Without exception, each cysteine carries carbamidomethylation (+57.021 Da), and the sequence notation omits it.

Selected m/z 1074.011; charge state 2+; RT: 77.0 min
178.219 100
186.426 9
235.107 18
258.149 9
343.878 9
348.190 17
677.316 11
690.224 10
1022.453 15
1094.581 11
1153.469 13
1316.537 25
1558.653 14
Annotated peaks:
677.316  y6+
1022.453  y9+ +MVD
1153.469  y10+ +M
1316.537  y11+ +Y
235.107  b2+ +SF
348.190  b3+ +I
258.149  y2-NH3+
Proposed sequence: SFILQK[+114.0429]YMMVDSAEDQK
Assignment confidence: 90%
Mods: a diglycine remnant of ubiquitin on K6; Theoretical neutral mass: 2146.0075 Da; Intensity explained: 41%; Backbone bonds with an ion: 6 of 16; Protein's organism: Homo sapiens; Precursor neutral mass: 2146.007 Da; Stretches of unproven order: S1-F2, L4-K6, M9-D11, S12-K17

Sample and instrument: The sample analysed here came from Homo sapiens. Enzyme: trypsin. Recorded with HCD fragmentation (instrument: Orbitrap Fusion Lumos).